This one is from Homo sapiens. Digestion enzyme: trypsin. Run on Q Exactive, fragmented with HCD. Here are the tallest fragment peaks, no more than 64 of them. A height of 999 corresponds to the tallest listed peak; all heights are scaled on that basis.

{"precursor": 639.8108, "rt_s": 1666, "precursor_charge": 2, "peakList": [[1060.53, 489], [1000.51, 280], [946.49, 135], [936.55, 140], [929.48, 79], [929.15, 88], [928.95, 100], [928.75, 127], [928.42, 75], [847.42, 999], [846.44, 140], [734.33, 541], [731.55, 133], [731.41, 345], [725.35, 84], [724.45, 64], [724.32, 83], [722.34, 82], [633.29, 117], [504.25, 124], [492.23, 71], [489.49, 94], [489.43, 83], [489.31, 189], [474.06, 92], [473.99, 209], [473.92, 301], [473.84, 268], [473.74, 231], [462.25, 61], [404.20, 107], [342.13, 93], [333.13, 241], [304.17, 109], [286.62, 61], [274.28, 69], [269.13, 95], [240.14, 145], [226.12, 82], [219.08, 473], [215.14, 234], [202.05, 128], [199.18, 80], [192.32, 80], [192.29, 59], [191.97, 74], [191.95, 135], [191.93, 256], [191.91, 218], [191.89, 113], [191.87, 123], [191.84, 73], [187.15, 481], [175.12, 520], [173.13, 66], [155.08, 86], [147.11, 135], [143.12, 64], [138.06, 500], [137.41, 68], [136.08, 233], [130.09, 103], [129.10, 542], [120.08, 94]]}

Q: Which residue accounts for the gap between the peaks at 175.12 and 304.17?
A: The interval measures 129.05 and matches glutamate (E), residue mass 129.04.

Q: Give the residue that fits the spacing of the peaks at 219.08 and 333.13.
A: Observed 114.05, residue mass 114.04, matched to asparagine (N).

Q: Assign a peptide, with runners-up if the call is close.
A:
  AM[+15.9949]NVLTEAEER	very high, 99%

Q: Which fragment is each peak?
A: 175.12: y1, 304.17: y2, 504.25: y4, 633.29: y5, 734.33: y6, 847.42: y7, 946.49: y8, 1060.53: y9, 219.08: b2, 333.13: b3, 155.08: b2-CH4SO, 269.13: b3-CH4SO

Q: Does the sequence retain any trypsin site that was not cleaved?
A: Count: 0.

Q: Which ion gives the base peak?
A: That peak, m/z 847.42, is y7: the last 7 residues (LTEAEER), charge 1+.

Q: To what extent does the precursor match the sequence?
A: +11.6 ppm, based on a calculated m/z of 639.8034.

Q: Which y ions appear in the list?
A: y1, y2, y4, y5, y6, y7, y8 and y9.